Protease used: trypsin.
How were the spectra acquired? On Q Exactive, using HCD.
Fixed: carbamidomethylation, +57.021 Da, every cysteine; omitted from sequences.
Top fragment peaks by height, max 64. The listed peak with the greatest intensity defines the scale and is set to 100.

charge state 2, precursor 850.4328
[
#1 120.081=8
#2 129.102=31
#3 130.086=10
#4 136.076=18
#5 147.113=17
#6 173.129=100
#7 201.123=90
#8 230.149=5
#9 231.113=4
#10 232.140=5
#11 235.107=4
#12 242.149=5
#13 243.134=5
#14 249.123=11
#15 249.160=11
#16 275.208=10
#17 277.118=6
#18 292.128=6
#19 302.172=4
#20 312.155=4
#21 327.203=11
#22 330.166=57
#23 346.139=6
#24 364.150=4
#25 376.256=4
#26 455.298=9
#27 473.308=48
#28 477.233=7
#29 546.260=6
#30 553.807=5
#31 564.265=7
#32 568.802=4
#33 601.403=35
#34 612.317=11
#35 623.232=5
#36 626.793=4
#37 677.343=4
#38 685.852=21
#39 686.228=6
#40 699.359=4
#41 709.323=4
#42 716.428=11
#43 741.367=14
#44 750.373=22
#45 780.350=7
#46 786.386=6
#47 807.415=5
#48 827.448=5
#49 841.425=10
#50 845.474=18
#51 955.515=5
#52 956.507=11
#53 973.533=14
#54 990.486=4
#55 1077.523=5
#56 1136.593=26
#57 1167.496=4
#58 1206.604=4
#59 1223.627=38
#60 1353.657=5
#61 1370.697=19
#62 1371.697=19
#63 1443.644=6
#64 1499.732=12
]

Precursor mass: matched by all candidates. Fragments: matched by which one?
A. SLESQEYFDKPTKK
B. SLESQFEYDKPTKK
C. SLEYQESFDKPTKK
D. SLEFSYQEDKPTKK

D, SLEFSYQEDKPTKK. Totals of matched b and y ions: 12 for A, 12 for B, 12 for C and 20 for D.

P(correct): 99%
Fragment ions: imm(F) at 120.081; y1-H2O+ at 129.102; y1-NH3+ at 130.086; imm(Y) at 136.076; y1+ at 147.113; a2+ at 173.129; b2+ at 201.123; int. TK at 230.149; int. FS at 235.107; int. LE at 243.134; int. EF-CO at 249.123; y2+ at 275.208; int. EF at 277.118; int. YQ at 292.128; a3+ at 302.172; b3-H2O+ at 312.155; int. KPT at 327.203; b3+ at 330.166; int. EFS-H2O at 346.139; int. EFS at 364.150; y3+ at 376.256; y4-H2O+ at 455.298; y4+ at 473.308; b4+ at 477.233; b5-H2O+ at 546.260; b5+ at 564.265; y9++ at 568.802; y5+ at 601.403; y10++ at 612.317; y11-NH3++ at 677.343; y11++ at 685.852; b6-H2O+ at 709.323; y6+ at 716.428; y12-H2O++ at 741.367; y12++ at 750.373; prec-H2O++ at 841.425; y7+ at 845.474; y8-H2O+ at 955.515; y8-NH3+ at 956.507; y8+ at 973.533; y9+ at 1136.593; y10-NH3+ at 1206.604; y10+ at 1223.627; y11-NH3+ at 1353.657; y11+ at 1370.697; y11+ isotope at 1371.697; y12+ at 1499.732